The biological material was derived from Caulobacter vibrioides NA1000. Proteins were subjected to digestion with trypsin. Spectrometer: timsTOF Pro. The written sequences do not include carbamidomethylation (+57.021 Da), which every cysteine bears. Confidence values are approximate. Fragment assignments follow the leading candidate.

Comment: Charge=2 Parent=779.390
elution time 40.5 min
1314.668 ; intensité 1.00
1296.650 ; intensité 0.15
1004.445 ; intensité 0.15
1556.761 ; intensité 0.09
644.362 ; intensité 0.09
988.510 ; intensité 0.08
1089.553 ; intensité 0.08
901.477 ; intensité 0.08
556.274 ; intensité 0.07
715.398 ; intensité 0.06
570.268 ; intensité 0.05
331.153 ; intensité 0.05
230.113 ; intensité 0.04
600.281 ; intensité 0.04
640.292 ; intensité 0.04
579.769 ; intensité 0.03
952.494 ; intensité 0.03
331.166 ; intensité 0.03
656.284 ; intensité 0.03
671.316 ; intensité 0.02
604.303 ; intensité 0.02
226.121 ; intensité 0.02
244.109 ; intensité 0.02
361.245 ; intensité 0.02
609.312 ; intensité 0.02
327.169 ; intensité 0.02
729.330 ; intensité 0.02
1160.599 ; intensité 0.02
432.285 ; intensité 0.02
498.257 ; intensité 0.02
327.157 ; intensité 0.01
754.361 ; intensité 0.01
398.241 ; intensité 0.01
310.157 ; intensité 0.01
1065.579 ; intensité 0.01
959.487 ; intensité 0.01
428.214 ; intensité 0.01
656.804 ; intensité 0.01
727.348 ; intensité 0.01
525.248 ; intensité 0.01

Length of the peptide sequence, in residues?
A total of 14 residues.

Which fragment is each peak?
[(226.12, "int(PQ)"), (230.11, "int(QT)"), (244.11, "b2+"), (327.17, "int(PQT)"), (361.25, "y3+"), (432.29, "y4+"), (498.26, "int(PDATL)"), (570.27, "b5+"), (600.28, "int(PQTSW)"), (609.31, "y11++"), (644.36, "y6+"), (671.32, "int(PQTSWA)"), (715.40, "y7+"), (901.48, "y8+"), (988.51, "y9+"), (1089.55, "y10+"), (1296.65, "y12-H2O+"), (1314.67, "y12+")]

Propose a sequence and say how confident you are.
GWPQTSWAPDATLK
Match confidence: confident, 99%

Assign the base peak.
That's y12+ at m/z 1314.668, in other words the last 12 residues (PQTSWAPDATLK), charge 1+.